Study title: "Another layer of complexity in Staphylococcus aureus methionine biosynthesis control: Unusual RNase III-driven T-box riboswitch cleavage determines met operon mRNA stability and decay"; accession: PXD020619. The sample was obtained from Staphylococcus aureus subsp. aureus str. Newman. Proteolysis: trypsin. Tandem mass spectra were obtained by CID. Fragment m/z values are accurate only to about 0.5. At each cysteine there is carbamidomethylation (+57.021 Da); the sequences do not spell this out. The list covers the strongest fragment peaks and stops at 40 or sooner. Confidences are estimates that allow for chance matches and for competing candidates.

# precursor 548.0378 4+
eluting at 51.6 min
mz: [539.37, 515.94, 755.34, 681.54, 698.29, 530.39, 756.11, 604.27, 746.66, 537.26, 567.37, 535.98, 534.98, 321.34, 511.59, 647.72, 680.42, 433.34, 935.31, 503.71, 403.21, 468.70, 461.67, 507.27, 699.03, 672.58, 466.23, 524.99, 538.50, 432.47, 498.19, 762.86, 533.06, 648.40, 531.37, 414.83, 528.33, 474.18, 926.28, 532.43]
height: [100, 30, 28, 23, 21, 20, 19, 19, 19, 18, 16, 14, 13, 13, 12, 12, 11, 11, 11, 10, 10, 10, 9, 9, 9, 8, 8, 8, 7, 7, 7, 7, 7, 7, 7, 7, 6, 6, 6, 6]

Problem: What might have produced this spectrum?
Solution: ER(+10.01)GITINTSHIEYQTDK(+8.01)R(+10.01) 0.99

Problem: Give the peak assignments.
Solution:
m/z 321.34: y2
m/z 414.83: y6 2+
m/z 432.47: y10 3+
m/z 466.23: b4
m/z 535.98: y8 2+ or y13-H2O 3+
m/z 537.26: y4
m/z 539.37: a5
m/z 567.37: b5
m/z 604.27: y9 2+
m/z 647.72: y10 2+
m/z 672.58: b12-H2O 2+
m/z 680.42: b6
m/z 681.54: b12 2+
m/z 698.29: y11 2+
m/z 755.34: y12 2+
m/z 762.86: b13 2+
m/z 935.31: b16 2+